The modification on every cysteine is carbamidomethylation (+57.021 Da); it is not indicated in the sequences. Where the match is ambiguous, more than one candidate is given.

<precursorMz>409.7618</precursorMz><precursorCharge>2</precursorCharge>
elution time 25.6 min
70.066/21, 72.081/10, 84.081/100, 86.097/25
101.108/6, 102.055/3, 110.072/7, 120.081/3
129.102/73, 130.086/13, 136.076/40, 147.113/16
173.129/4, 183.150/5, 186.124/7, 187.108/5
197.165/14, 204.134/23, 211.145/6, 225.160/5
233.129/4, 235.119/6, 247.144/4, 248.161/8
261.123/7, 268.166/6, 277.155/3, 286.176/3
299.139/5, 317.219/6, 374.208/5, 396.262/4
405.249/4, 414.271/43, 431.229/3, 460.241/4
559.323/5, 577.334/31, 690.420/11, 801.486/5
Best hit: KIYPLGK (99%)
Modified residues: none
Error: +3.5 ppm
Explained intensity: 85%
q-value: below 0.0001
Protein match: ABC transporter, ATP-binding protein (TPHV1_170024, A0A0B7GS59)
Position in protein: 11-17
Measured neutral mass: 817.509 Da
Ions assigned:
imm P	70.066
imm K-NH3	84.081
imm L/I	86.097
a1	101.108
y1-H2O	129.102
y1-NH3	130.086
imm Y	136.076
y1	147.113
internal PL-CO	183.150
y2-H2O	186.124
y2-NH3	187.108
y2	204.134
internal PL	211.145
b2-NH3	225.160
internal YP-CO	233.129
internal YP	261.123
internal PLG	268.166
internal IY	277.155
y3	317.219
internal IYP	374.208
y4-H2O	396.262
b3	405.249
y4	414.271
internal YPLG	431.229
y5	577.334
y6	690.420

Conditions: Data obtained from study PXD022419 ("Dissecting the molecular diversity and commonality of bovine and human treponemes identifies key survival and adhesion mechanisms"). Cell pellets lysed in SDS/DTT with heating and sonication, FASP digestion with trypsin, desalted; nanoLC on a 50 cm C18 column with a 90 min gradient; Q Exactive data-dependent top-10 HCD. Sample details: organism: Treponema phagedenis; material: cell pellet. The proteins underwent trypsin digestion. The measurements were made on Q Exactive.